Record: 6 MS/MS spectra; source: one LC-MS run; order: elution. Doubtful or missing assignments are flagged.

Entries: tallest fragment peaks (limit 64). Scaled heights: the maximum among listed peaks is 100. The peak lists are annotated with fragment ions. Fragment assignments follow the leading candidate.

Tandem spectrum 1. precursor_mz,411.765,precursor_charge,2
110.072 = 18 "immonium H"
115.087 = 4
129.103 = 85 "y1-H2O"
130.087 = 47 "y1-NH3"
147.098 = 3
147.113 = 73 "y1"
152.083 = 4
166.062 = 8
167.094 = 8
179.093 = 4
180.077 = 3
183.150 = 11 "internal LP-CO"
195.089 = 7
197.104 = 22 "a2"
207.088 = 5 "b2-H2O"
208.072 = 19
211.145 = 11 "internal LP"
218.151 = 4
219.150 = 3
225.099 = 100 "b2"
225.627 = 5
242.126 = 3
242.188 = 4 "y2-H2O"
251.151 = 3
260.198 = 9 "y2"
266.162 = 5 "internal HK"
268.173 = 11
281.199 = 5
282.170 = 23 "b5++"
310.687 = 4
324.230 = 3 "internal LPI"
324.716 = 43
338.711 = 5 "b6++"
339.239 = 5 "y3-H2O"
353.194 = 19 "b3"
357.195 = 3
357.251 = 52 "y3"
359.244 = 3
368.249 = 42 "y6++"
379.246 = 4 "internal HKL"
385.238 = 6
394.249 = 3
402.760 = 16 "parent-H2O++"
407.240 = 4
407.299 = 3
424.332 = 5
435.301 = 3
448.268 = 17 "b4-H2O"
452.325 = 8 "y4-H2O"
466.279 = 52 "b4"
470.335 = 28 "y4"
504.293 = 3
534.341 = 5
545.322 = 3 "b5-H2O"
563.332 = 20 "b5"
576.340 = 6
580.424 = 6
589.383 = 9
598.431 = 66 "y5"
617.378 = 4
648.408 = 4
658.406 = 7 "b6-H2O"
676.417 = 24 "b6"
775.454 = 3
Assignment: SHKLPIK (very strong, 99%)
Share of listed intensity explained: 79% | Residues the ladder does not order: none

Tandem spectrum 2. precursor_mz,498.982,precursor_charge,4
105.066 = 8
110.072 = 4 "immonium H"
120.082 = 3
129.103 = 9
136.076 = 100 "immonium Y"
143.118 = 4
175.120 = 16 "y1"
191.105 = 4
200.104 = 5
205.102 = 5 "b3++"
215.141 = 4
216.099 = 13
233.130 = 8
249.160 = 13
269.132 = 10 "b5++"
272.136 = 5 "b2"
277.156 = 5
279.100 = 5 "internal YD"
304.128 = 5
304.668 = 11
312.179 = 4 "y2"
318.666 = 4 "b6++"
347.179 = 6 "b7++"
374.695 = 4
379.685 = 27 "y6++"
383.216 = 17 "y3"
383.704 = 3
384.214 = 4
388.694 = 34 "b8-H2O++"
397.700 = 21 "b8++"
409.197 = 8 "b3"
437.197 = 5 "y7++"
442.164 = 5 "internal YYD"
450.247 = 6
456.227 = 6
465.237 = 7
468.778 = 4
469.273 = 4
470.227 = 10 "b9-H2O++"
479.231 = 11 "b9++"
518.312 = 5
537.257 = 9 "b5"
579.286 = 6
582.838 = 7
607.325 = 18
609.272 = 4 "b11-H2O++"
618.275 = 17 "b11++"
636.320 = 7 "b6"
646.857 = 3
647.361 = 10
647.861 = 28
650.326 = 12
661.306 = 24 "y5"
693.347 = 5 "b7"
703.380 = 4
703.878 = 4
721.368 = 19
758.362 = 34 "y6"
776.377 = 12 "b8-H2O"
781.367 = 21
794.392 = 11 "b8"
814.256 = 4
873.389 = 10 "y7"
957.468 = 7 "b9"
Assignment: RDHAGVGTYYDPYDAHR (very strong, 99%)
Share of listed intensity explained: 62% | Residues the ladder does not order: R1-D2, A4-G5, Y13-D14

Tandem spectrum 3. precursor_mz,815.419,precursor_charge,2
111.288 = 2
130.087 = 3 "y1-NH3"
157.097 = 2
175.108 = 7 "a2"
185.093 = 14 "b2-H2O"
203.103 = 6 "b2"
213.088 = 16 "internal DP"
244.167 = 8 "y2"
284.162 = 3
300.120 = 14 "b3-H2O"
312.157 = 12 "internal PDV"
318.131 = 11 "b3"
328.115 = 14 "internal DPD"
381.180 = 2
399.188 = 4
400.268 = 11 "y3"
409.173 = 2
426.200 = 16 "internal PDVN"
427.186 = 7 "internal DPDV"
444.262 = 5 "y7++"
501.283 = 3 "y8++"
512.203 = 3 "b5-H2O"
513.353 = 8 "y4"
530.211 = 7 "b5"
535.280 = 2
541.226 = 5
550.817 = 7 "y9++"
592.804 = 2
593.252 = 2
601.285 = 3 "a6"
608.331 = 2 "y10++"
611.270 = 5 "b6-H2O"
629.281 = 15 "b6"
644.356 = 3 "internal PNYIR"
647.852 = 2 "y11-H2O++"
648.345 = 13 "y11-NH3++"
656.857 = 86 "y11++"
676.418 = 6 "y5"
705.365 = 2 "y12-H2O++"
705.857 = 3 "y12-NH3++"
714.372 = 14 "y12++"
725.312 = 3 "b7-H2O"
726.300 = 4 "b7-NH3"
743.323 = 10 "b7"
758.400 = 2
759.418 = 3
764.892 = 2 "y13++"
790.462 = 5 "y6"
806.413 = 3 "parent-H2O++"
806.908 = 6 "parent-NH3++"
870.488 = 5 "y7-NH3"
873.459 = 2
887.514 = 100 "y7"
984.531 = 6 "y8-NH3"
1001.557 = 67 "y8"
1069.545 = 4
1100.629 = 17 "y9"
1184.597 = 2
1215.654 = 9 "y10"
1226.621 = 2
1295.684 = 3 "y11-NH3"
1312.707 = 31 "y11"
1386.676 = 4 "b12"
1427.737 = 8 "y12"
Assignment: TTDPDVNPNYIRPK (very strong, 99%)
Share of listed intensity explained: 94% | Residues the ladder does not order: P13-K14

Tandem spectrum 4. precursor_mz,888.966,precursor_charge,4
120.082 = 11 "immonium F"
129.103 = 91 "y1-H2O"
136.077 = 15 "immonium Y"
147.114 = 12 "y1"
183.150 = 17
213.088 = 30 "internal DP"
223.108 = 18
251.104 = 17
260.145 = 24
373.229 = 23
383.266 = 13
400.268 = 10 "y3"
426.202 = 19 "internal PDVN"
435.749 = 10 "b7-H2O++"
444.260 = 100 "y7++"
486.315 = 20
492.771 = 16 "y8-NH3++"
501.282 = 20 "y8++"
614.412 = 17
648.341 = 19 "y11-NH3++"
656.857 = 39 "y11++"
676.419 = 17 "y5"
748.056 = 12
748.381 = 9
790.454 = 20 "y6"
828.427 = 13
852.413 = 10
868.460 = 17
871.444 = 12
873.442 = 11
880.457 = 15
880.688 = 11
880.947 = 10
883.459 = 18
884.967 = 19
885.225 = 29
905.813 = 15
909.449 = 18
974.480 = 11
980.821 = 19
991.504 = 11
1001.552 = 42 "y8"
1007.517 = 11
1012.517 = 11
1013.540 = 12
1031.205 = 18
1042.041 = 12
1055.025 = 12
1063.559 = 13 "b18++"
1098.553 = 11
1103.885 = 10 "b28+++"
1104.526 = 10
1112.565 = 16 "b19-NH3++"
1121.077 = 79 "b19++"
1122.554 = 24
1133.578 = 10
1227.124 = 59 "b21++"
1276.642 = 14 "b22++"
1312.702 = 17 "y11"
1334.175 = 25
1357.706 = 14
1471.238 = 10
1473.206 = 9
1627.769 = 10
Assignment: ERILKPLDLFEQFKGATTDPDVNPNYIRPK and a potassium ion in place of a proton (+37.956 Da), position not fixed by the fragments (weak, 40%)

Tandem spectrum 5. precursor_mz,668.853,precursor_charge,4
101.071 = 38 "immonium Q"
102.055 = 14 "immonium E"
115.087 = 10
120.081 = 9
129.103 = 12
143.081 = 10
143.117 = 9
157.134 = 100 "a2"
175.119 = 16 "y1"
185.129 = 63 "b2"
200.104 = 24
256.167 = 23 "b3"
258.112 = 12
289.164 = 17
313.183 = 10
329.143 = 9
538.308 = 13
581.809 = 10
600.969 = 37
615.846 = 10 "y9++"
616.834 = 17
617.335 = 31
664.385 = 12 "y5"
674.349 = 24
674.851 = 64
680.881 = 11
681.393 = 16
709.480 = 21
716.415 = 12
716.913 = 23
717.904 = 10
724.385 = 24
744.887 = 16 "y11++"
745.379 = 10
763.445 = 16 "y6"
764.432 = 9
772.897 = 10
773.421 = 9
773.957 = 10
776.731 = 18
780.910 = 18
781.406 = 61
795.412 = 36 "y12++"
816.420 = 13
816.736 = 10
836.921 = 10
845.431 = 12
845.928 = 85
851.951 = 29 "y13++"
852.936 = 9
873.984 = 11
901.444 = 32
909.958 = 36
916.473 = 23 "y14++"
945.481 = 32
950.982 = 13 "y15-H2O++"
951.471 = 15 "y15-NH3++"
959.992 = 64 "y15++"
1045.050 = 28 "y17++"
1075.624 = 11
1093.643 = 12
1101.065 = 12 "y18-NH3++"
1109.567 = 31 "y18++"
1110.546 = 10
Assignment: ALAAQEGISELTEEHW[Oxidation]KVVNYLR (moderate, 65%) / ALAAQEGISELTEEH[Oxidation]WKVVNYLR (very weak, 10%)

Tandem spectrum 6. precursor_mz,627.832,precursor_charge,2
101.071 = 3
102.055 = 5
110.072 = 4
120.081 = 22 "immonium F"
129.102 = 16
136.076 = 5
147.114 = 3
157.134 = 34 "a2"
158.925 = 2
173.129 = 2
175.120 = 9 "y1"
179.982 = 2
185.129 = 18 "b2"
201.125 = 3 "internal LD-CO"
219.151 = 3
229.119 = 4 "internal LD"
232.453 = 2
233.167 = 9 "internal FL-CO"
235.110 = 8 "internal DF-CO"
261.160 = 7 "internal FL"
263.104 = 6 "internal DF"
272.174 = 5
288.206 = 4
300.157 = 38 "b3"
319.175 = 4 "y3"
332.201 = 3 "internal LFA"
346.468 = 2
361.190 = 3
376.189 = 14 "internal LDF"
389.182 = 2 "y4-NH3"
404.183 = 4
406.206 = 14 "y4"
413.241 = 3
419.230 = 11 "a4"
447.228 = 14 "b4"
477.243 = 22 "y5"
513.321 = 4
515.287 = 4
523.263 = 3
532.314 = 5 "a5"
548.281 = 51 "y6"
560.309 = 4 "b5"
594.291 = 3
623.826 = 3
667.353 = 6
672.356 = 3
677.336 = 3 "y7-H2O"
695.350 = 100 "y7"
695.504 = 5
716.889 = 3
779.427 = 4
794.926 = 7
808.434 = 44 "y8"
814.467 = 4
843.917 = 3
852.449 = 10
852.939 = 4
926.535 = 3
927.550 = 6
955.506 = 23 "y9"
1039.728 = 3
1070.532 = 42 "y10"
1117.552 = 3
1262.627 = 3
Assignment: ALDFLFAASGSR (very strong, 99%)
Share of listed intensity explained: 77% | Residues the ladder does not order: A1-L2, G10-S11

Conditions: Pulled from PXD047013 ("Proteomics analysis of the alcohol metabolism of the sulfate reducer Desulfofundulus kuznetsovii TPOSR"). The sample material stems from Desulfofundulus sp. TPOSR. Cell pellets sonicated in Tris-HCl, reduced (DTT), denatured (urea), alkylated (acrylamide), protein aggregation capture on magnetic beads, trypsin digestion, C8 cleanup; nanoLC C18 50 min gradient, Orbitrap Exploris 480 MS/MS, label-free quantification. Sample conditions: strain: TPOSR (DSM 110707); genome: GCF_011393055.1; material: cells; treatment: lactate (20 mM) as electron donor; time: mid-exponential phase. Proteins were cut into peptides with trypsin. Run on Orbitrap Exploris 480, fragmented with HCD.